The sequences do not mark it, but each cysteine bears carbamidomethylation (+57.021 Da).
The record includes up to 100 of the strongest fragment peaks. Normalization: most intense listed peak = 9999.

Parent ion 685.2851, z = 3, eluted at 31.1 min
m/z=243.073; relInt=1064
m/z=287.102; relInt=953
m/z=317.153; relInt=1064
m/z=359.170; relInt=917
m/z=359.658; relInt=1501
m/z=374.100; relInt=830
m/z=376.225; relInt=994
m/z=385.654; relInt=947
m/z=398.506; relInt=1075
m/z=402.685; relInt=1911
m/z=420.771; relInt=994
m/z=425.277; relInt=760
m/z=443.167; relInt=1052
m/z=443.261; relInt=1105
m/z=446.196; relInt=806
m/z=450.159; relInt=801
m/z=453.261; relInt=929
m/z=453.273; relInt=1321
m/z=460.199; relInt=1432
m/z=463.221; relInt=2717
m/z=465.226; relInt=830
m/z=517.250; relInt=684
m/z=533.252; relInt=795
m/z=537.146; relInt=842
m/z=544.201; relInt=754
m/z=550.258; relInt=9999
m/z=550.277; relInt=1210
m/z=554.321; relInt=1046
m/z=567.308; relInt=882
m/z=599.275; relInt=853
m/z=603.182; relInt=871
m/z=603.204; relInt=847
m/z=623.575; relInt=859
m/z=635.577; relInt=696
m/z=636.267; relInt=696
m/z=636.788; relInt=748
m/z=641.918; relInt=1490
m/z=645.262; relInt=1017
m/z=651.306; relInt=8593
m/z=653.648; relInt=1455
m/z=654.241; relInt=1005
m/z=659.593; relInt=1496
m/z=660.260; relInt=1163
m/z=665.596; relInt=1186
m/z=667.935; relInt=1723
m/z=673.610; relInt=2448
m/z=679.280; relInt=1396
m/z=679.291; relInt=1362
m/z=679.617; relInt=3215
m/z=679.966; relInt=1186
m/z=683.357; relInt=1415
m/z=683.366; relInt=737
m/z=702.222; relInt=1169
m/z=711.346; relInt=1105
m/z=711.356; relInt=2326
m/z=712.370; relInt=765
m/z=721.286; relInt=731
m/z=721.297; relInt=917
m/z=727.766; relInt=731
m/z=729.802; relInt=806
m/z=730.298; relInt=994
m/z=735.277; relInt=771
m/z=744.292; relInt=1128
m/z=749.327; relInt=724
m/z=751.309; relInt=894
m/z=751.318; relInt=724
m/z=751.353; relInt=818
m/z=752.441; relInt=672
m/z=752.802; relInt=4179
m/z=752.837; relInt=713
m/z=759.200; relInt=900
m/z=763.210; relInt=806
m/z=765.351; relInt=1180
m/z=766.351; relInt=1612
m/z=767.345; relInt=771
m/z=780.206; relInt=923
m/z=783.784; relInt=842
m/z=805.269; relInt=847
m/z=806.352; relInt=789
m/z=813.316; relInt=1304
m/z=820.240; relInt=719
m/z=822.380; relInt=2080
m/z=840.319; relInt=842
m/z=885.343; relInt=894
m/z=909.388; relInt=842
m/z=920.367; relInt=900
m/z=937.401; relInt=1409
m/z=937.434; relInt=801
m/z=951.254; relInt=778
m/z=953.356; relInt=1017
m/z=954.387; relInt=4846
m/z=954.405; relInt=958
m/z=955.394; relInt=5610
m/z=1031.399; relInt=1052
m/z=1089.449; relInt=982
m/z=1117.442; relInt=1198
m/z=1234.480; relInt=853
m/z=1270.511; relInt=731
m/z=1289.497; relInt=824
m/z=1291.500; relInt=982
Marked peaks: y6-H2O(2+) 317.153, y3-NH3 359.170, y8-H2O(2+) 402.685, a4 425.277, y4-NH3 446.196, YDGN internal 450.159, b4 453.273, y9-H2O(2+) 460.199, y4 463.221, y5 550.258, y6 651.306, parent-H2O(3+) 679.280, parent-NH3(3+) 679.617, a6 683.366, b6 711.356, y12-H2O(2+) 727.766, y7 765.351, y8 822.380, y9-NH3 920.367, y9 937.401, b7 954.387, b7 M+1 955.394, a8 1089.449, b8 1117.442, b10 1289.497
Peptide: LPEIEEY(ph)YDGNTSSNSR, 0.90; alternatively LPEIEEYY(ph)DGNTSSNSR, 0.10
Too few site-determining ions to place the modification firmly.
PTMs: phosphorylation on Y7; Precursor mass error: +1.0 ppm; Explained intensity: 43%; Protein: ATP-dependent RNA helicase DDX50 (DDX50, Q9BQ39); Stretches of unproven order: L1-I4, S14-R17

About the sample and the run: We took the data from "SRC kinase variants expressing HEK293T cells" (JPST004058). Taxon: Homo sapiens. Enzyme used for proteolysis: trypsin.